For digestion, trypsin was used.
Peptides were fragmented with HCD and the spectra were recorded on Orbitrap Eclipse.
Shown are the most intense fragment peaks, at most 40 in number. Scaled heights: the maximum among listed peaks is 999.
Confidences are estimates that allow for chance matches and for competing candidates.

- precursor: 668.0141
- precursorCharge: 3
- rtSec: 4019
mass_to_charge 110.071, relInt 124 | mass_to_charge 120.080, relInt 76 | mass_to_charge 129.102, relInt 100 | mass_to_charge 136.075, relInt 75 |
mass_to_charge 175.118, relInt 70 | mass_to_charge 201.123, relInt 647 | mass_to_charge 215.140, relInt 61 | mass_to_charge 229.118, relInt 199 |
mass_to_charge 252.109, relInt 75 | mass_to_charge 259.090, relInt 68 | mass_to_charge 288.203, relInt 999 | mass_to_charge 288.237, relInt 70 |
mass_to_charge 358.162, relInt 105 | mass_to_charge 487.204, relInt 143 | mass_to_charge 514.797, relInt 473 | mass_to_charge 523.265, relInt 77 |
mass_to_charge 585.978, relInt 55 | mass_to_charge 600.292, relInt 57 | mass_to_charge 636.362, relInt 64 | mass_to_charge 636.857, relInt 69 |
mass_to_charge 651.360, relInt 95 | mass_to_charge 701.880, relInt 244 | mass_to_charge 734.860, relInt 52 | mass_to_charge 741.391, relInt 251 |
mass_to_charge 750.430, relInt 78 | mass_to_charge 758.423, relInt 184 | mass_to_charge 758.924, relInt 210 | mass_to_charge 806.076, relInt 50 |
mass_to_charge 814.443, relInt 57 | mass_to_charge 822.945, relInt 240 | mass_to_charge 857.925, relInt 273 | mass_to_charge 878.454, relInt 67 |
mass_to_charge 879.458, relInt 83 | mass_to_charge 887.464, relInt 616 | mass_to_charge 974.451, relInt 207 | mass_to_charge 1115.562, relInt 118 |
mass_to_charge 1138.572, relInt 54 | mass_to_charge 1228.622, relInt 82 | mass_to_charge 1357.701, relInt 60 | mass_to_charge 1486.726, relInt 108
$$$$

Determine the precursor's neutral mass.
Subtract 1.00728 from the m/z and multiply the result by 3: 2001.020 Da.

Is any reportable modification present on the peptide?
No, none to report.

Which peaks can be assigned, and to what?
y1: 175.118
y2: 288.203
y8²⁺: 514.797
y10²⁺: 636.362
y11²⁺: 701.880
y12²⁺: 758.423
y13²⁺: 822.945
y14²⁺: 887.464
b2: 229.118
b3: 358.162
b4: 487.204
b5: 600.292
b8: 974.451
b11: 1357.701
b14²⁺: 857.925
y6-H2O: 741.391
y13-NH3²⁺: 814.443
y14-H2O²⁺: 878.454
a2: 201.123
y12²⁺ M+1: 758.924

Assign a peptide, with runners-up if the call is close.
DIEEIMKDIRNLEDIR
P(correct): 99%

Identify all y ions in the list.
y1, y2, y8, y10, y11, y12, y13 and y14.